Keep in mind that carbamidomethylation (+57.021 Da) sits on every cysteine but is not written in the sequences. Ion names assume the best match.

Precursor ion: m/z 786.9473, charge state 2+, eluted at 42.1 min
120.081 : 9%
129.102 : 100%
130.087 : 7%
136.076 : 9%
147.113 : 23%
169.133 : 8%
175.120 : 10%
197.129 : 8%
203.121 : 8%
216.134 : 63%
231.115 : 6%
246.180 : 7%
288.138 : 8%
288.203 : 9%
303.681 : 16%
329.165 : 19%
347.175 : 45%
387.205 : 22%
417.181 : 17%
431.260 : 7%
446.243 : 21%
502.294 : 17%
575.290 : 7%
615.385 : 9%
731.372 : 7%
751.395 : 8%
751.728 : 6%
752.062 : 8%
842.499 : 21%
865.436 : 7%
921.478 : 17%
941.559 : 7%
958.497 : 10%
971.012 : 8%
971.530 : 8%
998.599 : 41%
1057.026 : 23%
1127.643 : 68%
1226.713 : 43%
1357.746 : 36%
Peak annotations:
y1 147.11
y2 246.18
y4 431.26
y5 502.29
y6 615.39
y8 842.50
y9 941.56
y10 998.60
y11 1127.64
y12 1226.71
y13 1357.75
b2 216.13
b3 347.18
b4 446.24
b5 575.29
b7 731.37
b9 958.50
y1-H2O 129.10
y1-NH3 130.09
b3-H2O 329.17
int MV-CO 203.12
int MV 231.12
int MVEG 417.18
Likeliest peptide: SKMVEGVNILANAVK (almost certain, 99%)
Intensity explained: 76%; Cleavages seen: 11 of 14; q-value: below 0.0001

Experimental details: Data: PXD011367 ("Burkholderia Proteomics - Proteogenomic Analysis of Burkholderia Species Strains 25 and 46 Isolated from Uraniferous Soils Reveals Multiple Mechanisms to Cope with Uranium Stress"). The material is from Burkholderia sp. H5.7(2011). Sample details: strain: SRS-46; genome: SAMN08567954; material: cells; treatment: uranyl nitrate; dose: 1000 µM uranium; time: 1 day; medium: 4 M medium with 0.04% yeast extract. The enzyme used for digestion was trypsin. Instrument | Q Exactive.